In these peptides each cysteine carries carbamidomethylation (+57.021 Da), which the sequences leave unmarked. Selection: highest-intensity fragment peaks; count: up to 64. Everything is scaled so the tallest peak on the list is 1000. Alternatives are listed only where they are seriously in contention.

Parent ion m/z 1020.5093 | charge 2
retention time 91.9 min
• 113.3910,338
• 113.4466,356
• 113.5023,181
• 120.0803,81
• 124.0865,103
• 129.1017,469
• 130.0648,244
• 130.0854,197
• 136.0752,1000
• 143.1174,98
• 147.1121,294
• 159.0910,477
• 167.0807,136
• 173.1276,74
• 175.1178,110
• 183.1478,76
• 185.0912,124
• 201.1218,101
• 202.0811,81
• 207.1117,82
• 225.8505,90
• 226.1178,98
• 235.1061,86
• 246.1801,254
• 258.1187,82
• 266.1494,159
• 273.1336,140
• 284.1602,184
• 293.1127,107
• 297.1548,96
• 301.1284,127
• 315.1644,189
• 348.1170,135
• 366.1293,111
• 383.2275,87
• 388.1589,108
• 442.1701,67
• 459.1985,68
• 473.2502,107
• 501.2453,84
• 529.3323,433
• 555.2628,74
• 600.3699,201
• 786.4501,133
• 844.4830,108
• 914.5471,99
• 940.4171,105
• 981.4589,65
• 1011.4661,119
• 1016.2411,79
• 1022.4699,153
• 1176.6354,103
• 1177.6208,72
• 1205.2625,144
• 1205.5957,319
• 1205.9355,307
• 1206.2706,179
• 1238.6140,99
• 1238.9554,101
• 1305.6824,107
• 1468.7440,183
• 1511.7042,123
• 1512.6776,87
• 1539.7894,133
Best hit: LSNWAYEFDKWAPSVVK [0.99]
Mass error: -5.5 ppm
Intensity explained: 63%
Bond coverage: 13 of 16
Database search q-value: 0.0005
Protein: SWI/SNF-related matrix-associated actin-dependent regulator of chromatin subfamily A member 4 (SMARCA4, P51532)
Residues the ladder does not order: L1-S2, P13-V15
Peak labels:
Y immonium	136.0752
W immonium	159.0910
y1-18	129.1017
y5	529.3323
y1	147.1121
y2	246.1801
y6	600.3699
y1-17	130.0854
b3	315.1644
int(PSV)	284.1602
y12	1468.7440
int(PSV-18)	266.1494
int(NW-28)	273.1336
int(PS-18)	167.0807
y7	786.4501
y13	1539.7894
int(NW)	301.1284
int(PS)	185.0912
b12	1511.7042
b8	1011.4661
int(SNW)	388.1589
int(YE)	293.1127
a4	473.2502
y11	1305.6824
y10	1176.6354
b2	201.1218
y8	914.5471
b3-18	297.1548
int(PSVV)	383.2275
int(AY)	235.1061
b4	501.2453
int(AY-28)	207.1117
F immonium	120.0803
int(SN)	202.0811
b5-17	555.2628
a2	173.1276
int(SNWA)	459.1985

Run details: The specimen is from Homo sapiens. Conditions of this sample: strain: Expi293F; material: purified recombinant PBAF complex bound to acetylated nucleosome; treatment: DSS cross-linking with ADP-BeF3. The digestion used trypsin. The mass spectrometer used was Q Exactive, with HCD as the fragmentation method.